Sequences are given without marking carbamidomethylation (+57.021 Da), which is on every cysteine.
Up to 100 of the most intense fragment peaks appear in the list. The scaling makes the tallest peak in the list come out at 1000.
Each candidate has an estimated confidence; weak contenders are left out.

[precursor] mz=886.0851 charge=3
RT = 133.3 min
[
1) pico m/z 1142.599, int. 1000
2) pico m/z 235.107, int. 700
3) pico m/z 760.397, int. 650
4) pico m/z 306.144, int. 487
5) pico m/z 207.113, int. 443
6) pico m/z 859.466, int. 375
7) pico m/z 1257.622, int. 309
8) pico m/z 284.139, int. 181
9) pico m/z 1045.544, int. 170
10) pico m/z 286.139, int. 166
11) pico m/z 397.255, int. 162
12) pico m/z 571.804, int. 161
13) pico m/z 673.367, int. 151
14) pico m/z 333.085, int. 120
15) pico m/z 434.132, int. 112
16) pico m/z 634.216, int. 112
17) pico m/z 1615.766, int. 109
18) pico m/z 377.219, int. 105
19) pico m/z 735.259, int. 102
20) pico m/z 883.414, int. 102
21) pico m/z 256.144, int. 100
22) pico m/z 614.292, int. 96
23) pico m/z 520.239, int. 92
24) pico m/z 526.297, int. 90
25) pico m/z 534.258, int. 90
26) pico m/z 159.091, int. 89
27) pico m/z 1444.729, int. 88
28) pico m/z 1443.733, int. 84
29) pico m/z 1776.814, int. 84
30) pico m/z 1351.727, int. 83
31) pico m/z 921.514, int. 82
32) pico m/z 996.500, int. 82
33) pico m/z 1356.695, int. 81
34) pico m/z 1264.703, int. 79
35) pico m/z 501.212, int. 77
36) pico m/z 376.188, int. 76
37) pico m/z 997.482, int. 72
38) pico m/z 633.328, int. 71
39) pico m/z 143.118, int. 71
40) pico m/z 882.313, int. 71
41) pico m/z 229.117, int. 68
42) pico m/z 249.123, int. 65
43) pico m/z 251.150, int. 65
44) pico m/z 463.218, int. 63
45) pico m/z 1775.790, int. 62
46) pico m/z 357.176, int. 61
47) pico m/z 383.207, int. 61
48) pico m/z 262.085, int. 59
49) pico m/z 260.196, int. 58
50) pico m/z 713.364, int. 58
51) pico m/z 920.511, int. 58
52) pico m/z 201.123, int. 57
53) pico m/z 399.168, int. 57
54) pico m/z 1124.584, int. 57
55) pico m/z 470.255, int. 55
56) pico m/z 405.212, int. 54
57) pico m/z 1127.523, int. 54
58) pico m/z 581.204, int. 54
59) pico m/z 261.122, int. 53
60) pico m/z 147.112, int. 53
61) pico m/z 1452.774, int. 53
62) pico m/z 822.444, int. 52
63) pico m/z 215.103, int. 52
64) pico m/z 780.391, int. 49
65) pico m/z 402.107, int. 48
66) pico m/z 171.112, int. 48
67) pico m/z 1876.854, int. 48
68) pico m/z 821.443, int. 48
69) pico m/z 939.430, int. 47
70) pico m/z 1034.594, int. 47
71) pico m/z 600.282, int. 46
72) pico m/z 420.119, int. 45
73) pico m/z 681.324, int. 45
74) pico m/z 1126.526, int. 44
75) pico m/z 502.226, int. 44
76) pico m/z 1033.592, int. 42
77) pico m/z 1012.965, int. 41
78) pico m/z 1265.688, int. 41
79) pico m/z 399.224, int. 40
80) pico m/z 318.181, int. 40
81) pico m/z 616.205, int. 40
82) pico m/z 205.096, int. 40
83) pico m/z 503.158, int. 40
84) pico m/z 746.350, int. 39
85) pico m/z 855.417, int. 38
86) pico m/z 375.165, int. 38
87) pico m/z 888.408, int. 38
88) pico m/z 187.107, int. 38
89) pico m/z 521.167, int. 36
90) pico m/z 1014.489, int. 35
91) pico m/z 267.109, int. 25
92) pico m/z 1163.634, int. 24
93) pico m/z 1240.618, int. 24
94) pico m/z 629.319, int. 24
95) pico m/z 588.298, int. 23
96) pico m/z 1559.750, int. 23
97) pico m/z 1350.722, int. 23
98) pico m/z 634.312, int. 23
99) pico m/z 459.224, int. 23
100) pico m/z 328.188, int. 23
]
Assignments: int AV-CO (143.118) | y1+ (147.112) | W immonium (159.091) | int AV (171.112) | int SV (187.107) | int DL-CO (201.123) | a2+ (207.113) | int VD (215.103) | int DL (229.117) | b2+ (235.107) | int FT (249.123) | int HL (251.150) | int PW-CO (256.144) | y2+ (260.196) | int TC (262.085) | int EH (267.109) | int PW (284.139) | int AVD (286.139) | b3+ (306.144) | int VDL (328.188) | int CGD (333.085) | int AAVD (357.176) | int DLF (376.188) | a4+ (377.219) | int PWV (383.207) | y3+ (397.255) | int DPW (399.168) | int AVDL (399.224) | b4+ (405.212) | int CGDS (420.119) | int TCGD (434.132) | int VSFE (463.218) | int SFEH (501.212) | b5-H2O+ (502.226) | b5+ (520.239) | y4+ (526.297) | y9++ (571.804) | y10++ (629.319) | b6+ (633.328) | y5+ (673.367) | y12-H2O++ (713.364) | int PWVSFE (746.350) | y6+ (760.397) | b7+ (780.391) | y7+ (859.466) | y15++ (888.408) | y8+ (1045.544) | y9-H2O+ (1124.584) | y19++ (1126.526) | y9+ (1142.599) | y10+ (1257.622) | y11+ (1356.695) | y12+ (1443.733) | y12+ iso1 (1444.729) | y14+ (1615.766) | y15+ (1775.790) | y16+ (1876.854)
Peptide candidates:
- YAAVDLFTCGDSVDPWVSFEHLK: 0.99
Monoisotopic mass: 2655.2315 Da
Explained intensity: 77%
Bond coverage: 20 of 22
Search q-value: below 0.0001
Protein match: S-adenosylmethionine decarboxylase proenzyme (speE, Q6MHD4)
Residues: 75-97
Precursor neutral mass: 2655.233 Da

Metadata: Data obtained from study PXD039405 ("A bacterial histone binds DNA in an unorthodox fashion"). The sample: organism: Bdellovibrio bacteriovorus; material: cells; extract: whole cell extract; method: Q Exactive, HCD, 120 min gradient. The enzyme used for digestion was trypsin. Which fragmentation method? HCD.